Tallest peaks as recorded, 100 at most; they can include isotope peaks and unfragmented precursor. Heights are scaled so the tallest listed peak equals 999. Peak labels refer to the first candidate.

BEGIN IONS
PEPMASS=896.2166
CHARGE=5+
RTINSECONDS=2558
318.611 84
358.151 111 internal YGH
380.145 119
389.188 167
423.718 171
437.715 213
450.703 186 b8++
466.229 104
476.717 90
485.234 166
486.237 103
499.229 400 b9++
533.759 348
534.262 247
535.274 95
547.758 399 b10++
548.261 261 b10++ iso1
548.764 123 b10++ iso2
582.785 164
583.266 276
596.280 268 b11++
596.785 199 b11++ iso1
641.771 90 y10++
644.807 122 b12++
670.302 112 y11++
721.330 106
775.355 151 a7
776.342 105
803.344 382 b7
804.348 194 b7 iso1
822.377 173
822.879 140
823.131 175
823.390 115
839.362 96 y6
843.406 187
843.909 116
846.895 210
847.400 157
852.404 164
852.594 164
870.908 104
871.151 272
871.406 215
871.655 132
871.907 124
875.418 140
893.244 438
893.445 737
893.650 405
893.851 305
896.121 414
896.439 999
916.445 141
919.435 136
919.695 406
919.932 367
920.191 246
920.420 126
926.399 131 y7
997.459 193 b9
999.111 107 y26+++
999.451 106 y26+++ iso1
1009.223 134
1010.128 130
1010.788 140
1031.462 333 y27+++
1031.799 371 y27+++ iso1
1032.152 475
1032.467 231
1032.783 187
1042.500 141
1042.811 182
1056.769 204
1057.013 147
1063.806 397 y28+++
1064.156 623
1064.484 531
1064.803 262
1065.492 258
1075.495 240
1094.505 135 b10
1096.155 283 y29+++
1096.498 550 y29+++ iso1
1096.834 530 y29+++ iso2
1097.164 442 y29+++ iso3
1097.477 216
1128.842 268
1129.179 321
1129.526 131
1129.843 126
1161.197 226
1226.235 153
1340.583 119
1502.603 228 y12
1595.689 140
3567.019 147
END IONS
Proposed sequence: YGPQYGHPPPPPPPPEYGPHADSPVLMVYGLDQSKM(ox)NC(cam)DR (leaning); or YGPQYGHPPPPPPPPEYGPHADSPVLM(ox)VYGLDQSKMNC(cam)DR (doubtful)
These differ only in where the modification sits.
Protein match: Heterogeneous nuclear ribonucleoprotein L (HNRNPL, P14866)
Protein positions: 359-398
Measured neutral mass: 4476.047 Da

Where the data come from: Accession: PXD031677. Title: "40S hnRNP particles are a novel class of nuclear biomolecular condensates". This one is from Homo sapiens. Proteolytic enzyme: trypsin.